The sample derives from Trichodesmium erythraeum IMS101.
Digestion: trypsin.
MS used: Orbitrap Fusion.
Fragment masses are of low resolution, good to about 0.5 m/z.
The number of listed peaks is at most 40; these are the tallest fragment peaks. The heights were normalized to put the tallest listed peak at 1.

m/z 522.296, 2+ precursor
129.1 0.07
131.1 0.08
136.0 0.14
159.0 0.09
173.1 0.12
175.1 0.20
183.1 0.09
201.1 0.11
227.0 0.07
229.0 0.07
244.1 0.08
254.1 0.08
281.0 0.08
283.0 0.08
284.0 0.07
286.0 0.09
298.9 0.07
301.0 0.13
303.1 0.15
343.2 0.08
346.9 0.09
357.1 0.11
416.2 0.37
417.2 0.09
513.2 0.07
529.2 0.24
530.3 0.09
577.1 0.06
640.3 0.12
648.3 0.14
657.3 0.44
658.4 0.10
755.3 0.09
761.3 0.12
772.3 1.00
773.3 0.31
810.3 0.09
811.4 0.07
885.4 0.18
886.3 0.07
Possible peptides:
1. ASIDQIIQR, 0.99
Elemental formula: C44H78N14O15
Intensity explained: 68%
Cleavages seen: 7 of 8
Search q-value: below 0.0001
Organism: Trichodesmium erythraeum
Measured neutral mass: 1042.577 Da
Assigned peaks: 131.1 = a2; 159.0 = b2; 175.1 = y1; 244.1 = a3; 254.1 = b3-H2O; 286.0 = y2-NH3; 303.1 = y2; 416.2 = y3; 417.2 = y3 M+1; 513.2 = prec-H2O++; 529.2 = y4; 530.3 = y4 M+1; 640.3 = y5-NH3; 657.3 = y5; 658.4 = y5 M+1; 755.3 = y6-NH3; 772.3 = y6; 773.3 = y6 M+1; 885.4 = y7; 886.3 = y7 M+1